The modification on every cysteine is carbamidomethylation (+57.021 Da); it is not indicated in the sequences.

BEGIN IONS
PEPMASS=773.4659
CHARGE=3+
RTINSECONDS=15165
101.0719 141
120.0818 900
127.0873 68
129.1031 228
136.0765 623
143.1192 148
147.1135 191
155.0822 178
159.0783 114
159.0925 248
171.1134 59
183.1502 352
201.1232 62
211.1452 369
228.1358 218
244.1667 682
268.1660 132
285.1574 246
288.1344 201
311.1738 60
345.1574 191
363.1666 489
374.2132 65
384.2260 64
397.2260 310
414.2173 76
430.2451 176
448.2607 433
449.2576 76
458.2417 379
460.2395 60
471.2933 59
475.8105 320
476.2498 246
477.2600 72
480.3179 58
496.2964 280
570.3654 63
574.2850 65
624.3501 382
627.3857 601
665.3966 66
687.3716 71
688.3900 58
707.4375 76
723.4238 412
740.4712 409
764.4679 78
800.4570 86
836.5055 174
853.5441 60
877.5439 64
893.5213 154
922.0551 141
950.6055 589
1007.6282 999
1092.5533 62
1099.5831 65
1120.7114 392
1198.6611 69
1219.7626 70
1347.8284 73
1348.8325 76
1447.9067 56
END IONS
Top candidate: GTFGIPLWVQVLGPLIGVQVPK
Certainty: 99%
Not ruled out: none in contention
PTMs: none
Calculated monoisotopic mass: 2317.3562 Da
Error: +8.5 ppm
Share of listed intensity explained: 81%
Bonds covered: 15 of 21
From protein: Glutathione S-transferase theta-2 (GSTT2, P0CG29)
Species: Homo sapiens
Interpreted peaks: imm Q at 101.0719, imm F at 120.0818, internal GP-CO at 127.0873, y1-H2O+ at 129.1031, internal GI-CO at 143.1192, y1+ at 147.1135, internal GP at 155.0822, b2+ at 159.0783, imm W at 159.0925, internal GI at 171.1134, internal IP-CO at 183.1502, internal IP at 211.1452, internal VQ at 228.1358, y2+ at 244.1667, internal GIP at 268.1660, internal GVQ at 285.1574, b3-H2O+ at 288.1344, b4-H2O+ at 345.1574, b4+ at 363.1666, internal GVQV at 384.2260, internal PLW at 397.2260, internal WVQ at 414.2173, b5-H2O+ at 458.2417, y4+ at 471.2933, y9++ at 475.8105, b5+ at 476.2498, internal PLIGV at 480.3179, internal PLWV at 496.2964, y5+ at 570.3654, internal PLWVQ at 624.3501, y6+ at 627.3857, internal PLWVQV at 723.4238, y7+ at 740.4712, y8+ at 853.5441, y17++ at 922.0551, y9+ at 950.6055, y10+ at 1007.6282, b10+ at 1099.5831, y11+ at 1120.7114, b11+ at 1198.6611, y12+ at 1219.7626, y13+ at 1347.8284, y13+ iso1 at 1348.8325

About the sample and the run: The origin of the sample is Homo sapiens. Conditions of this sample: material: cell line; clinical group: cervical cancer; strain: ME180. Proteins were proteolysed with trypsin. Fragmentation mode: HCD.